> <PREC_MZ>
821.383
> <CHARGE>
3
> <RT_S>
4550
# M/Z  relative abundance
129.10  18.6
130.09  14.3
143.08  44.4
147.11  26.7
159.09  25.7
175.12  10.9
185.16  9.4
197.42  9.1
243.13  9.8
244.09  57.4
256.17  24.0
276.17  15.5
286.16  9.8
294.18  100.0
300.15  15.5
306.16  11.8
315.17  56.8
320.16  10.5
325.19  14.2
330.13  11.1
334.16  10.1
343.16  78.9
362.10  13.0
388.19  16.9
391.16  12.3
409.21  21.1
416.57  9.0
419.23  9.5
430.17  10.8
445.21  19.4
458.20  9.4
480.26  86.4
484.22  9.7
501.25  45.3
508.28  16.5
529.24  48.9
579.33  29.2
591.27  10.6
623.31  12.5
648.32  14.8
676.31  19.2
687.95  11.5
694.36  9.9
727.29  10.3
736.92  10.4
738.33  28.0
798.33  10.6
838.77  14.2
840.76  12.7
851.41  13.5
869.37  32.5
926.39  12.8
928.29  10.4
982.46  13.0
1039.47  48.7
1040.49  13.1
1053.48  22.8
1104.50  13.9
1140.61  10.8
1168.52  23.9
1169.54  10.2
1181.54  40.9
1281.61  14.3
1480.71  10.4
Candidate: [+43.0058]-VLSANADHMAQIEGLMDDVDFK (0.99)
Elemental formula: C104H164N28O37S2
Share of listed intensity explained: 43%
Protein match: Hypoxia up-regulated protein 1 (HYOU1, Q9Y4L1)
Location: 319-340
Protein's organism: Homo sapiens
Measured neutral mass: 2461.127 Da
Peak assignments:
129.10: y(1)-18
130.09: y(1)-17
143.08: b(1)
147.11: y(1)
256.17: b(2)
276.17: y(2)-18
294.18: y(2)
300.15: internal IEG
325.19: b(3)-18
330.13: internal DDV
362.10: internal MDD
409.21: y(3)
508.28: y(4)
591.27: b(11)^2
623.31: y(5)
738.33: y(6)
851.41: b(8)
869.37: y(7)
982.46: y(8)
1039.47: y(9)
1053.48: b(10)
1168.52: y(10)
1181.54: b(11)
1281.61: y(11)

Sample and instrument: The sample derives from Homo sapiens. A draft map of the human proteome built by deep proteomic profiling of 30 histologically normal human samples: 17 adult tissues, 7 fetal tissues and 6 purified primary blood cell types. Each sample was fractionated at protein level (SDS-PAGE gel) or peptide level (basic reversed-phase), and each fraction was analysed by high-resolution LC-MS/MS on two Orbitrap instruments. Sample details: clinical group: histologically normal; time: adult; material: monocytes; extract: basic reversed-phase peptide fractionation; method: basic reversed-phase fractionation, LTQ Orbitrap Elite; fraction: 11. Fragmentation used: HCD.